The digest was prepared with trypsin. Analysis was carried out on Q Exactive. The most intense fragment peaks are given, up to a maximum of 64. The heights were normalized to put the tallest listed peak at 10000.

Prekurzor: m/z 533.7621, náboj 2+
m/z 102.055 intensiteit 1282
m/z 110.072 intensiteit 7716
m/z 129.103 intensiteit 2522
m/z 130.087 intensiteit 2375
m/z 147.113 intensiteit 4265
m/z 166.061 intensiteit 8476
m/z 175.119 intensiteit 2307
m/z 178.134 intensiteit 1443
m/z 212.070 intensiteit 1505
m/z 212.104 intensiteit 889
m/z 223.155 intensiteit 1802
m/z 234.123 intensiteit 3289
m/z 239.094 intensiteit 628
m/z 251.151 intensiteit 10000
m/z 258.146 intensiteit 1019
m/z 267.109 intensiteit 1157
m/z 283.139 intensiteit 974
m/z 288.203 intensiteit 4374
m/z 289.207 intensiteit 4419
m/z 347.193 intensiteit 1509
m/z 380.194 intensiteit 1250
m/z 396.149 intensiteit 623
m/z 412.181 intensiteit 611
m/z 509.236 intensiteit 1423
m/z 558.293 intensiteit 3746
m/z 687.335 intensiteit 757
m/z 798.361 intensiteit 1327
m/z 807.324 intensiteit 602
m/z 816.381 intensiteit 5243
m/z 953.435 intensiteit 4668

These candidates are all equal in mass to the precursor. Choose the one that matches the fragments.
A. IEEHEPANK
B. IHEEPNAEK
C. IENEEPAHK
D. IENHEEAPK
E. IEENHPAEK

B

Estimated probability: 0.99
Fragment annotation: 251.15 b(2)+, 110.07 imm H, 816.38 y(7)+, 953.44 y(8)+, 147.11 y(1)+, 558.29 y(5)+, 129.10 y(1)-H2O+, 130.09 y(1)-NH3+, 223.16 a(2)+, 347.19 y(3)+, 509.24 b(4)+, 798.36 y(7)-H2O+, 102.06 imm E, 380.19 b(3)+, 267.11 HE internal, 258.15 y(2)-H2O+, 283.14 PNA internal, 212.10 PN internal, 687.34 y(6)+, 412.18 EPNA internal